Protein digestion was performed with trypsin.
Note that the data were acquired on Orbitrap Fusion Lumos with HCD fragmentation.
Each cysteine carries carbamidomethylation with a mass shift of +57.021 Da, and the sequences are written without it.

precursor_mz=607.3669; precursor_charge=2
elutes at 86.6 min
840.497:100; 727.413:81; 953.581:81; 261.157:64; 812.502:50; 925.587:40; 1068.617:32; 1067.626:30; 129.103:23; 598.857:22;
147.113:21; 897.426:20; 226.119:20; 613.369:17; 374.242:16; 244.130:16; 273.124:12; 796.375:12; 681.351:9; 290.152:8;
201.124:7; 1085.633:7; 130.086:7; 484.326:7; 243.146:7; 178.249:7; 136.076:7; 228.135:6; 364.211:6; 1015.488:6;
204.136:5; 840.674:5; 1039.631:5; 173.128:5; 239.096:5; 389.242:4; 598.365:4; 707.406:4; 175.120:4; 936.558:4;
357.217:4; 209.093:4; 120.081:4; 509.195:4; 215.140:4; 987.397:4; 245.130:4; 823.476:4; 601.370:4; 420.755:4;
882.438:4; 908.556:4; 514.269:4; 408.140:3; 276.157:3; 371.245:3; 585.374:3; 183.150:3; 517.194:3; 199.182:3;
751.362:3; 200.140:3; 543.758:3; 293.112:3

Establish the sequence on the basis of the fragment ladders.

From precursor m/z 607.3669 and charge 2+, the neutral mass comes to 1212.719 Da.

Series: y; read from: C-terminus; start: water plus a proton (19.018):
y1 147.113: +128.095 = K
y2 261.157: +114.044 = N
y3 374.242: +113.085 = L/I
y5 601.370: +227.128 = a gap that may be A + R, or L/I + N, or Q + V (this step gives no order)
End of the y ladder to MH+: 612.36 = an unassigned stretch

b ladder (N-terminus first), start = proton (1.007):
b? 371.245: +370.238 = an unassigned stretch
b? 484.326: +113.081 = L/I
b? 613.369: +129.043 = E
b? 727.413: +114.044 = N
b? 840.497: +113.084 = L/I
b? 953.581: +113.084 = L/I
b? 1067.626: +114.045 = N
(MH+ - H2O) less the final b ion: 128.09 = K

So far the sequence reads [gap 370.238]LENLLNK, with masses in place of the unread parts. Any L could be I.

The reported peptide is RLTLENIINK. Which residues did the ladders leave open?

370.238 = RLT (calculated 370.233)
The whole peptide comes to 1212.719 Da, against 1212.719 measured.

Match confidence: 99%
Identified fragments:
* 129.103 = y(1)-H2O
* 130.086 = y(1)-NH3
* 147.113 = y(1)
* 200.140 = internal NI-CO
* 215.140 = internal LT
* 228.135 = internal NI
* 243.146 = y(2)-H2O
* 244.130 = y(2)-NH3
* 261.157 = y(2)
* 357.217 = y(3)-NH3
* 364.211 = b(6)++
* 371.245 = b(3)
* 374.242 = y(3)
* 420.755 = b(7)++
* 484.326 = b(4)
* 585.374 = a(5)
* 598.365 = precursor-H2O++
* 598.857 = precursor-NH3++
* 601.370 = y(5)
* 613.369 = b(5)
* 727.413 = b(6)
* 812.502 = a(7)
* 823.476 = b(7)-NH3
* 840.497 = b(7)
* 925.587 = a(8)
* 936.558 = b(8)-NH3
* 953.581 = b(8)
* 1039.631 = a(9)
* 1067.626 = b(9)